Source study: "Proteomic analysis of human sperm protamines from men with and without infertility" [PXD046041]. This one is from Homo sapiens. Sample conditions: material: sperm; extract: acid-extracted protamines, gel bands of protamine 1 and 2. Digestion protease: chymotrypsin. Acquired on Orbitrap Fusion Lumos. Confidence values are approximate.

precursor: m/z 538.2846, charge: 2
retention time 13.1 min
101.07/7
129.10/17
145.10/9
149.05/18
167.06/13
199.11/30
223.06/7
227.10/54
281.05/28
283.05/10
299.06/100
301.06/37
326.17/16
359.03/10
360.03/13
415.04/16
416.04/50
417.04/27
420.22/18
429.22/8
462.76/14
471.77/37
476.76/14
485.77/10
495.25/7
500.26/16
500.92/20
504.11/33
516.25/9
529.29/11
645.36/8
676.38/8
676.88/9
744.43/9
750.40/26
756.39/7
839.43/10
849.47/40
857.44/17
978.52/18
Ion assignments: [(750.40, "y8"), (849.47, "y9 +V"), (978.52, "y10 +E"), (227.10, "b2 +PE"), (326.17, "b3 +V"), (756.39, "b8"), (857.44, "b9 +T"), (429.22, "b9++"), (485.77, "b10++ +I"), (645.36, "y7-H2O"), (839.43, "b9-H2O"), (420.22, "b9-H2O++"), (476.76, "b10-H2O++"), (199.11, "a2"), (529.29, "parent-H2O++")]
Candidate: PEVSSKGATIS
How sure: 0.99
Chemical formula: C45H78N12O18; Calculated monoisotopic mass: 1074.5557 Da; Error: -1.0 ppm; Matched intensity: 35%; From protein: Histone H2B type 1-A (H2BC1, Q96A08); Residues: 2-12; Precursor neutral mass: 1074.555 Da; Termini: one end was not made by the enzyme; Residues whose order the peaks leave open: S4-A8